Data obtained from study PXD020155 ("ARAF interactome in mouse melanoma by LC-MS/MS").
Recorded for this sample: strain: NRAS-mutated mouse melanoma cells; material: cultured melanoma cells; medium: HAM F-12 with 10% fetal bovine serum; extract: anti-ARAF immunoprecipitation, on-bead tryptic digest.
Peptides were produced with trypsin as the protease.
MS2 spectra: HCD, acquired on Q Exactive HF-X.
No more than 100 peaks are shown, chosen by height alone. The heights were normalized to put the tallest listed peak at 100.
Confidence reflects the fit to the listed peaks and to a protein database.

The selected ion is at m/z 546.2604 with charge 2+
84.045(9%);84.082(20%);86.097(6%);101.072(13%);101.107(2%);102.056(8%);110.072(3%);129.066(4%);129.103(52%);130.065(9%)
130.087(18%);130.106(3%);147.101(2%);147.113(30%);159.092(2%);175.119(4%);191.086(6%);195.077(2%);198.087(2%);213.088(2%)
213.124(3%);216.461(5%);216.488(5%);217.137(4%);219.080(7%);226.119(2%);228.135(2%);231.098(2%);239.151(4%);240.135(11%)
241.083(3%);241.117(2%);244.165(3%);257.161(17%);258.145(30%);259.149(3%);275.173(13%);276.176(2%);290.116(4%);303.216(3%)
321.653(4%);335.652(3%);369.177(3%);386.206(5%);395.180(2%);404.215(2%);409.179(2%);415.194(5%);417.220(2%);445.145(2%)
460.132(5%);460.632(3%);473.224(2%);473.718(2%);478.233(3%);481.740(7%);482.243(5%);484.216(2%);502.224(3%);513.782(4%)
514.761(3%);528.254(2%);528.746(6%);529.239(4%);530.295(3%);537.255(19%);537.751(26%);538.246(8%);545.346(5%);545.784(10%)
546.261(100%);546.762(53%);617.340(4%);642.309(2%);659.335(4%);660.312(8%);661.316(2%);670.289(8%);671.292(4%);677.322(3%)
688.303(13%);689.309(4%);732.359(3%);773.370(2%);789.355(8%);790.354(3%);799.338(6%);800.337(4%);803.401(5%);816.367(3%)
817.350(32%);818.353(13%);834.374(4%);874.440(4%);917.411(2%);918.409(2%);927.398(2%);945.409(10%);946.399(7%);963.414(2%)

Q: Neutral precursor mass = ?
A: It comes to 1090.506 Da, via (m/z − 1.00728) × 2.

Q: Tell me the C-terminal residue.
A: Residue: lysine (K).

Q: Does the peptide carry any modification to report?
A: None to report.

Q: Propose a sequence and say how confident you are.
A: EERSWEQK
Assignment confidence: 99%

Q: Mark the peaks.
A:
147.11	y1
275.17	y2
404.22	y3
677.32	y5
417.22	y6++
481.74	y7++
415.19	b3
502.22	b4
688.30	b5
817.35	b6
409.18	b6++
945.41	b7
129.10	y1-H2O
130.09	y1-NH3
257.16	y2-H2O
258.15	y2-NH3
386.21	y3-H2O
473.22	y7-NH3++
241.08	b2-H2O
484.22	b4-H2O
670.29	b5-H2O
335.65	b5-H2O++
799.34	b6-H2O
927.40	b7-H2O
102.06	a1
231.10	a2
660.31	a5
789.36	a6
917.41	a7
537.26	precursor-H2O++
537.75	precursor-NH3++
546.26	precursor++
84.05	imm. E-H2O
84.08	imm. K-NH3
101.07	imm. Q
101.11	imm. K
159.09	imm. W
130.11	y1-H2O 13C
259.15	y2-NH3 13C
276.18	y2 13C
482.24	y7++ 13C
546.76	precursor++ 13C
661.32	a5 13C
671.29	b5-H2O 13C
689.31	b5 13C
790.35	a6 13C
800.34	b6-H2O 13C
818.35	b6 13C
918.41	a7 13C
Likely also present: M[Oxidation]AAADSVQQR [z=2] - y1 175.12, b2 219.08, b3 290.12, y5 617.34, y7 803.40, y8 874.44